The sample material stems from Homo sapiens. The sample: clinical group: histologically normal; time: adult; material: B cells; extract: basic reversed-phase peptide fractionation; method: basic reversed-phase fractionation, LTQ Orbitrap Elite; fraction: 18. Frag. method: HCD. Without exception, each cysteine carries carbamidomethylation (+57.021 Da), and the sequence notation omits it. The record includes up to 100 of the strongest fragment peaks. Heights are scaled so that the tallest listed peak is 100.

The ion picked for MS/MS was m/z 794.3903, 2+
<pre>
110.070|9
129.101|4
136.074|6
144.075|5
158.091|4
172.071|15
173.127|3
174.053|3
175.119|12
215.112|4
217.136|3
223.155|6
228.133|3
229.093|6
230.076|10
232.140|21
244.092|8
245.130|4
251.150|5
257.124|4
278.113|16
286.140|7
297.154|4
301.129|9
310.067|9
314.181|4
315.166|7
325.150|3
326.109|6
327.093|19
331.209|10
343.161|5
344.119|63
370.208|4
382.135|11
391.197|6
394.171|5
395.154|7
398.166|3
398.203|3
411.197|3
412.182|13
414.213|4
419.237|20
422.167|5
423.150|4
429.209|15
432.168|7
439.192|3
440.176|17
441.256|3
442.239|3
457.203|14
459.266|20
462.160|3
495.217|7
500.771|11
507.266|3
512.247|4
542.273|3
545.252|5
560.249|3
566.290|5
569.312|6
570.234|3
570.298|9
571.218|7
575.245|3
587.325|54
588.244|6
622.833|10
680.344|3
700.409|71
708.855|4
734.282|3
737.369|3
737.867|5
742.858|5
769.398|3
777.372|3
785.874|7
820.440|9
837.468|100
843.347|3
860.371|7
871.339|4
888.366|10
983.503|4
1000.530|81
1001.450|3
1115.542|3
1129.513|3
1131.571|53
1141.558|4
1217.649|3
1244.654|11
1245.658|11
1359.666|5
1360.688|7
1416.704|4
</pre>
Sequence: NGGDLMYHIQQVGR
ID confidence: very strong
Competing matches: none in contention
Calculated mass: 1586.7624 Da
Precursor error: +2.3 ppm
Share of listed intensity explained: 83%
Residues the ladder does not order: none
Fragment ions:
  837.47 y7
  1000.53 y8
  700.41 y6
  344.12 b4
  587.33 y5
  1131.57 y9
  232.14 y2
  419.24 y7(2+)
  459.27 y4
  327.09 b4-NH3
  440.18 b5-NH3
  429.21 a5
  172.07 b2
  457.20 b5
  175.12 y1
  500.77 y8(2+)
  1245.66 y10 M+1
  1244.65 y10
  622.83 y10(2+)
  331.21 y3
  888.37 b8
  230.08 internal GGD
  570.30 y5-NH3
  820.44 y7-NH3
  301.13 internal YH
  110.07 immonium H
  571.22 b6-NH3
  860.37 a8
  286.14 internal GDL
  432.17 internal MYH
  785.87 precursor-NH3(2+)
  136.07 immonium Y
  588.24 b6
  229.09 b3
  326.11 b4-H2O
  223.16 internal HI-CO
  251.15 internal HI
  343.16 internal GGDL
  545.25 internal LMYH
  737.87 y13(2+) M+1
  144.08 a2
  566.29 y9(2+)
  1416.70 y12
  414.21 internal YHI
  983.50 y8-NH3
  158.09 y1-NH3
  215.11 y2-NH3
  245.13 internal LM
  708.86 y12(2+)
  257.12 internal QQ
  314.18 y3-NH3
  370.21 internal IQQ
  871.34 b8-NH3
  217.14 internal LM-CO
  442.24 y4-NH3
  734.28 b7-NH3
  228.13 internal QV
  439.19 b5-H2O
  1129.51 b10
  1001.45 b9
  542.27 internal YHIQ
  680.34 y11(2+)
  737.37 y13(2+)
  507.27 internal HIQQ
  441.26 y4-H2O
  560.25 a6
  570.23 b6-H2O